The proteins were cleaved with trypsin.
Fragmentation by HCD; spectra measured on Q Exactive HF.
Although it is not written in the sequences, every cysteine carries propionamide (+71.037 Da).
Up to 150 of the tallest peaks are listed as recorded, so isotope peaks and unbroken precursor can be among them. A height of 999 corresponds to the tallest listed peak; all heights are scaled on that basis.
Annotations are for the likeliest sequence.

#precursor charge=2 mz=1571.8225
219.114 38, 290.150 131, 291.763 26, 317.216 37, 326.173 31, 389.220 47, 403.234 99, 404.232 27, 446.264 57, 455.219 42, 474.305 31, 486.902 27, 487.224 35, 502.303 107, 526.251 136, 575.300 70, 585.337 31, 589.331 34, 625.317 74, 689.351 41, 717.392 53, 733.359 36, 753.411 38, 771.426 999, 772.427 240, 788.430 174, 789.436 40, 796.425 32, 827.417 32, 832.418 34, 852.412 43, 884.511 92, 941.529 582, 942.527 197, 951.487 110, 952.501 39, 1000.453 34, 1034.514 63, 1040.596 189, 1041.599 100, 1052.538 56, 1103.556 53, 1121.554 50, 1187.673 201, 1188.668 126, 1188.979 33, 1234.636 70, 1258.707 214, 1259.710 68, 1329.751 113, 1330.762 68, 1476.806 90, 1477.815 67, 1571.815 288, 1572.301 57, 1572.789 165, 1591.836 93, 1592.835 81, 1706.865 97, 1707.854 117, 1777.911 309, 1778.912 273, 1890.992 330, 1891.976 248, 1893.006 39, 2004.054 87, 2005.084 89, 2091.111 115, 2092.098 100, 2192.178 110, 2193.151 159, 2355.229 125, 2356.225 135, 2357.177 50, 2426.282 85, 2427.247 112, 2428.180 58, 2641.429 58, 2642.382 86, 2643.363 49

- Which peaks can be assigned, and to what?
  219.114 (b2), 290.150 (b3), 317.216 (y3), 326.173 (internal PVE), 389.220 (internal AAFV), 403.234 (b4), 446.264 (y4), 474.305 (a5), 502.303 (b5), 526.251 (internal PVEEA), 575.300 (y5), 589.331 (b6), 625.317 (internal PVEEAV), 717.392 (b7), 753.411 (y7-H2O), 771.426 (y7), 772.427 (y7 13C), 788.430 (b8), 789.436 (b8 13C), 796.425 (y15 2+), 884.511 (y8), 941.529 (y9), 942.527 (y9 13C), 951.487 (b9), 1034.514 (b10-H2O), 1040.596 (y10), 1041.599 (y10 13C), 1052.538 (b10), 1121.554 (b11-H2O), 1187.673 (y11), 1188.668 (y11 13C), 1234.636 (b12-H2O), 1258.707 (y12), 1259.710 (y12 13C), 1329.751 (y13), 1330.762 (y13 13C), 1476.806 (y14), 1477.815 (y14 13C), 1571.815 (precursor 2+), 1591.836 (y15), 1592.835 (y15 13C), 1706.865 (y16), 1707.854 (y16 13C), 1777.911 (y17), 1778.912 (y17 13C), 1890.992 (y18), 2004.054 (y19), 2091.111 (y20), 2092.098 (y20 13C), 2192.178 (y21), 2355.229 (y22), 2356.225 (y22 13C), 2426.282 (y23)

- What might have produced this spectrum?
  AFALVSQAYTSIIADDFAAFVGLPVEEAVK (prob. 99%)